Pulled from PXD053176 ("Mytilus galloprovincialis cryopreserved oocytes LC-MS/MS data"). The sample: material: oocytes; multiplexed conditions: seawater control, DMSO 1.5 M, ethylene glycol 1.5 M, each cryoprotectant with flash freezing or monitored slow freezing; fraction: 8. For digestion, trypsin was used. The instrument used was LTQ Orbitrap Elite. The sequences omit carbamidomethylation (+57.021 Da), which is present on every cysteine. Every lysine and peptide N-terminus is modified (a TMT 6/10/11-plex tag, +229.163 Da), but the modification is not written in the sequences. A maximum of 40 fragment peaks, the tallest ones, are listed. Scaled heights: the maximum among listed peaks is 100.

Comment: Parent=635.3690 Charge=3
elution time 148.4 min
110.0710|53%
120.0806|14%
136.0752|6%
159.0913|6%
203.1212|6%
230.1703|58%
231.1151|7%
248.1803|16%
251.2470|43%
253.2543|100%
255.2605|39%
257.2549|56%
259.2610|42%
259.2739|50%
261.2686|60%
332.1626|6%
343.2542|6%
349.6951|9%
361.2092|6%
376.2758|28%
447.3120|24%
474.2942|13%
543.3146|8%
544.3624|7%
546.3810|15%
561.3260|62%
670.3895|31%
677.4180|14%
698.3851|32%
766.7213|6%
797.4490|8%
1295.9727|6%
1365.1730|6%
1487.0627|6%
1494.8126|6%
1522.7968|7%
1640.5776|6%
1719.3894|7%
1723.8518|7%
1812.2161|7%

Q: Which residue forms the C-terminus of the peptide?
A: Residue: lysine (K).

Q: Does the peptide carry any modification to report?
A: No, nothing to report.

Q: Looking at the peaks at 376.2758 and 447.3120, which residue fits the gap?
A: Observed 71.0362, residue mass 71.0371, matched to alanine (A).

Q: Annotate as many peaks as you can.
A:
110.07	imm. H
230.17	tag ion
332.16	internal-VTM
349.70	b4(2+)
361.21	b1
376.28	y1
447.31	y2
474.29	b2
543.31	b3-H2O
546.38	y3
561.33	b3
670.39	a4
677.42	y4
698.39	b4
797.45	b5

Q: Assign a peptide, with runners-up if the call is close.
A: MLSHVVTMVMVAK (99%)

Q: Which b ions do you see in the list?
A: b1, b2, b3, b4 and b5.

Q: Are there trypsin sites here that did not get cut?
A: No.

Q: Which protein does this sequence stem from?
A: Uncharacterized protein (MGAL_10B076943, A0A8B6DNQ8), residues 1955 to 1967.

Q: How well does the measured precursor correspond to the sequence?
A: Theoretical m/z = 635.3694, thus error = -0.6 ppm.